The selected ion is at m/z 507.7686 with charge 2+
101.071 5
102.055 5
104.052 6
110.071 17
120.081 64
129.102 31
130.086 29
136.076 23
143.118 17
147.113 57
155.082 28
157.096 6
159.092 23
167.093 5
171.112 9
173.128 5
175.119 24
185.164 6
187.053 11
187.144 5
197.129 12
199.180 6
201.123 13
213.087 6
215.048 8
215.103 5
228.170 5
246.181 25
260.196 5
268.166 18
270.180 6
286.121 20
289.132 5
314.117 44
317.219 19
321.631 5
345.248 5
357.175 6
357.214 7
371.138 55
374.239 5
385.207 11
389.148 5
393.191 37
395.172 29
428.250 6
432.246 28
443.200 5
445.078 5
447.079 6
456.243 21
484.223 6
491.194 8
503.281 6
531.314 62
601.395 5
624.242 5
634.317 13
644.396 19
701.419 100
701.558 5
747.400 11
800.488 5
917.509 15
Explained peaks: y7 (701.419); y5 (531.314); y1 (147.113); b4 (371.138); b3 (314.117); y1-H2O (129.102); y1-NH3 (130.086); y4 (432.246); y2 (246.181); a3 (286.121); y3 (317.219); y6 (644.396); internal AV-CO (143.118); internal GLVD (385.207); a2 (187.053); internal AV (171.112); b2 (215.048); internal VGL (270.180); b5 (484.223); internal VG (157.096); y8 (800.488); y2-H2O (228.170); internal VD (215.103)
Candidate peptides:
#1 C(+39.99)AVGLVDAVK (75%)

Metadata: Species in the dataset: Homo sapiens and Mus musculus. The sample was digested using trypsin. Which instrument and fragmentation? Q Exactive and HCD.